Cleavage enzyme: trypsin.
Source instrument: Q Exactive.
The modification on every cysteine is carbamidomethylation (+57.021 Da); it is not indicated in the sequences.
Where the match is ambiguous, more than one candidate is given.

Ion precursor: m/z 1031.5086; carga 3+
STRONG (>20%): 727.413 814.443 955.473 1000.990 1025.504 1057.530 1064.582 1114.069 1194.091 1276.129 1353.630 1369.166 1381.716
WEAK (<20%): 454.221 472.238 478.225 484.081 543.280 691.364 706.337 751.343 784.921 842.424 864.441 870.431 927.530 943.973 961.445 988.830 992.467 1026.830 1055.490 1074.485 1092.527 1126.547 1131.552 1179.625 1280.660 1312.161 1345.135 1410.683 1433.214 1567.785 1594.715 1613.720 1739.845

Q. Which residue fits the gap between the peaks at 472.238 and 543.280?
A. The gap comes to 71.042. The residue that fits is alanine (A), residue mass 71.037.

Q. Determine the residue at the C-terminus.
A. K (lysine).

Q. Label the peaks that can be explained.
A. y7 (727.413); y8 +S (814.443); y9 +I (927.530); y10 +H (1064.582); y11 +D (1179.625); y12 +T (1280.660); y13 +T (1381.716); y13^2 (691.364); y15 +SV (1567.785); y17 +GD (1739.845); y17^2 (870.431); y18^2 +F (943.973); y19^2 +N (1000.990); y20^2 +L (1057.530); y21^2 +L (1114.069); y22^2 +C (1194.091); y26^3 (955.473); b4 (472.238); b5 +A (543.280); b6 +Y (706.337); b9 +CLL (1092.527); b11 +NF (1353.630); b12 +G (1410.683); y19-17^2 (992.467); b4-18 (454.221); b8-18 (961.445); b14-18 (1594.715); b19-18^2 (1074.485); p-18^3 (1025.504)

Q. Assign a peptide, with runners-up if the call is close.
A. EVKDAYCLLNFGDSVTTDHISPAGNIQK - near certain, 99%